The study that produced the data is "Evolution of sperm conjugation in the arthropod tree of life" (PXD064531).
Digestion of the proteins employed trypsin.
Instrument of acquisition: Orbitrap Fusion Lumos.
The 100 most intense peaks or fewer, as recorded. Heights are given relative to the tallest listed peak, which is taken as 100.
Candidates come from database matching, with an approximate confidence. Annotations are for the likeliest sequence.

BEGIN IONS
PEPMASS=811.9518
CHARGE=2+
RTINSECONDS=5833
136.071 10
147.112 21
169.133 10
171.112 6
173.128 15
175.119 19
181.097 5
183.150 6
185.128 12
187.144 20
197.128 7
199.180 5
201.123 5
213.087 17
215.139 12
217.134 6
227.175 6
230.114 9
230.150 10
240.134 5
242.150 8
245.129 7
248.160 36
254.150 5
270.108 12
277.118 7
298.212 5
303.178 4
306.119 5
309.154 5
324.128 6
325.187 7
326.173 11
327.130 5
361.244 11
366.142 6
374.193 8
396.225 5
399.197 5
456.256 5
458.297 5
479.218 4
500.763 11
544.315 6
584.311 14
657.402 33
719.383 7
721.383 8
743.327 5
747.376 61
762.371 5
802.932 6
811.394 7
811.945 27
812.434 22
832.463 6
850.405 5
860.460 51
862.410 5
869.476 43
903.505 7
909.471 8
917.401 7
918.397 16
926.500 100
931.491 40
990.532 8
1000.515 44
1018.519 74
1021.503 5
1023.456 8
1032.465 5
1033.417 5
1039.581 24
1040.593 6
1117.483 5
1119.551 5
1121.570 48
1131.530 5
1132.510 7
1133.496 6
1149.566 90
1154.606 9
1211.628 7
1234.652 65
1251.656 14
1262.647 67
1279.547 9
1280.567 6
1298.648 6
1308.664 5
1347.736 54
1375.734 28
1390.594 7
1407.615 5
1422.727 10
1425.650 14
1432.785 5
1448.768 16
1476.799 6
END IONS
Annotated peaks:
147.112  y1
185.128  int. IA
187.144  int. LT-CO
197.128  int. LT-H2O
199.180  int. LL-CO
215.139  int. LT
217.134  int. ML-CO
227.175  int. LL
230.150  y2-H2O
245.129  int. ML
248.160  y2
361.244  y3
456.256  b3
500.763  b8-H2O++
584.311  b4
719.383  a5
747.376  b5
802.932  precursor-H2O++
811.945  precursor++
832.463  a6
860.460  b6
903.505  a7
931.491  b7
990.532  a8
1000.515  b8-H2O
1018.519  b8
1039.581  y9
1040.593  y9 M+1
1121.570  a9
1149.566  b9
1234.652  a10
1262.647  b10
1347.736  a11
1375.734  b11
1448.768  y12-H2O
1476.799  b12
Call: RIE[Carbamidomethyl]QYIASMLLTK
Reliability: possible, 40%
Runners-up: [Carbamidomethyl]-RIEQYIASMLLTK (unlikely, 20%); none of these (possible, 40%)
Observed mass: 1621.889 Da